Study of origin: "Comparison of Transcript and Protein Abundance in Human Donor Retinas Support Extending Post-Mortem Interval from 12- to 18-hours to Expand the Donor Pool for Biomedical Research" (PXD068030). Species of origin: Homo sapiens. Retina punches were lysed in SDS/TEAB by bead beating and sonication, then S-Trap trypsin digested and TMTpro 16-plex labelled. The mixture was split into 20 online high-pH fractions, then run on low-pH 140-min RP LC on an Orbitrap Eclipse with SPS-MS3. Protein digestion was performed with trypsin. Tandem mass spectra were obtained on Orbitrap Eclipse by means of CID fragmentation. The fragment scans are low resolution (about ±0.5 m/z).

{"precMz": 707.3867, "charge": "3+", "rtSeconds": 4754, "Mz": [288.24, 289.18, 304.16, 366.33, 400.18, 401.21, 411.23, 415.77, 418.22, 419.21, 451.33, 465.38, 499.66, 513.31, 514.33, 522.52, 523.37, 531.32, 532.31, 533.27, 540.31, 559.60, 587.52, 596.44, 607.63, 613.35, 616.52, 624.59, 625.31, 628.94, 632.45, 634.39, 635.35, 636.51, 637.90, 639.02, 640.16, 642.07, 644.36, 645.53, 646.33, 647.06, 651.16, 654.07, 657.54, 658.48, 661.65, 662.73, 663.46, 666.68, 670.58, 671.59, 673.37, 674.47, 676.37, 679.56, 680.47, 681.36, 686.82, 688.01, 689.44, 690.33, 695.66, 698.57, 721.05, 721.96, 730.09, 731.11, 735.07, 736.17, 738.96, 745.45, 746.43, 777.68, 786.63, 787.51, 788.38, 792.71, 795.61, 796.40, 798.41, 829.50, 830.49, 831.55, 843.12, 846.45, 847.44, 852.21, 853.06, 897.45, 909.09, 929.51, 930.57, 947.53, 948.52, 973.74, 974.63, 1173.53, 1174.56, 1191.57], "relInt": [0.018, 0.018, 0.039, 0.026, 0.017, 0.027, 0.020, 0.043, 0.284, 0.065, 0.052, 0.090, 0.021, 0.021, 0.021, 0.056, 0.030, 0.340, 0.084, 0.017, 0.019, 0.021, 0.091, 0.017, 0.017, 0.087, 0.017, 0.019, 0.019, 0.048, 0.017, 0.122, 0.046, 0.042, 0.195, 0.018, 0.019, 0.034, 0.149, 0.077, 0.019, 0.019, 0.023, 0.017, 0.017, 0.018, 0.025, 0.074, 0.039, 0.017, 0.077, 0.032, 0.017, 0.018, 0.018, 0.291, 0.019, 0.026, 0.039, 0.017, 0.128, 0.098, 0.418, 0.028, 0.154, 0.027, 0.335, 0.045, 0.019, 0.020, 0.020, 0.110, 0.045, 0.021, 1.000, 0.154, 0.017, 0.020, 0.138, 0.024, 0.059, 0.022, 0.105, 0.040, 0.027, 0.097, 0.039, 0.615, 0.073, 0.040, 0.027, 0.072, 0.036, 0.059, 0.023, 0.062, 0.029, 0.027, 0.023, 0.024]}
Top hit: (tmtpro)-SELPVVDETTTLLNER 99%
Calculated monoisotopic mass: 2119.1333 Da | Error: +2.3 ppm | From protein: Metal transporter CNNM4 (CNNM4, Q6P4Q7) | Location: 747-762 | Organism: Homo sapiens | Measured neutral mass: 2119.138 Da | Order not fixed by the main ion series: S1-L3, D7-E8, E15-R16
Annotation:
y_2 304.16
y_3-17 401.21
y_3 418.22
y_3 13C 419.21
y_8-18^2 or b_6^2 465.38
y_4-18 513.31
y_4 531.32
y_4 13C 532.31
b_8^2 or y_10-18^2 587.52
b_3 634.39
b_3 13C 635.35
b_9^2 637.90
y_5 644.36
y_5 13C 645.53
b_10-18^2 679.56
y_12^2 695.66
b_11-18^2 730.09
y_6 745.45
y_6 13C 746.43
b_12-18^2 786.63
b_12^2 795.61
y_7-17 829.50
b_5 830.49
b_5 13C 831.55
y_7 846.45
y_7 13C 847.44
b_13^2 852.21
b_14^2 909.09
y_8 947.53
y_8 13C 948.52
y_10 1191.57